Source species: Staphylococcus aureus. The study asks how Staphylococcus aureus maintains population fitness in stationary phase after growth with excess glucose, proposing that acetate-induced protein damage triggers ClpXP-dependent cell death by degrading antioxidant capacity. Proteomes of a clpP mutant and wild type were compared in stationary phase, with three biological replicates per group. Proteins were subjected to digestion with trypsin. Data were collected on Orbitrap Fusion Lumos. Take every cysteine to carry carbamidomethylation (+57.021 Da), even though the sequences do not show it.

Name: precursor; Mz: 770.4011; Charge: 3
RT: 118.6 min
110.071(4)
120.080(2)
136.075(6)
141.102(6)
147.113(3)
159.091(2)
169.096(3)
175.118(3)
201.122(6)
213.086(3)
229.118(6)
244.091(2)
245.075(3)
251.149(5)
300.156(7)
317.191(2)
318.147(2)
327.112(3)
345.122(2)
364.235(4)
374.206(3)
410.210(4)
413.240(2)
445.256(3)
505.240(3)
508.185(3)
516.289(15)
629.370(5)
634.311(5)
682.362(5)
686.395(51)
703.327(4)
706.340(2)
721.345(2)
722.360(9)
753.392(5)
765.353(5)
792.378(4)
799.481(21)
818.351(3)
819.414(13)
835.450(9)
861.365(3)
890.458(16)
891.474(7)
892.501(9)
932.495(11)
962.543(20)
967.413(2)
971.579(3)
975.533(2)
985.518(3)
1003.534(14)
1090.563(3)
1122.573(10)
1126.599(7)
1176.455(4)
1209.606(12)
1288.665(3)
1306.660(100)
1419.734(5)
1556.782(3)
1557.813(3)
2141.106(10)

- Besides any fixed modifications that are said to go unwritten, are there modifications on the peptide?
  Reportable modification: yes; deamidation on N3.

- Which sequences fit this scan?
  APN(deam)GWILHIPSCYLGIAQAAR [fairly confident, 90%]

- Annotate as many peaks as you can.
    1306.660 y(12)
  686.395 y(7)
  799.481 y(8)
  962.543 y(9)
  890.458 b(8)
  516.289 y(5)
  1003.534 b(9)
  1209.606 y(11)
  2141.106 y(19)
  1122.573 y(10)
  835.450 y(15)++
  136.075 Imm-Y
  141.102 a(2)
  1419.734 y(13)
  753.392 b(7)
  251.149 int LH
  629.370 y(6)
  364.235 int ILH
  110.071 Imm-H
  508.185 int PSCY
  985.518 b(9)-H2O
  327.112 int PSC-H2O
  169.096 b(2)
  175.118 y(1)
  1556.782 y(14)
  213.086 int PN(deam)
  445.256 y(4)
  1288.665 y(12)-H2O
  345.122 int PSC
  159.091 Imm-W
  317.191 y(3)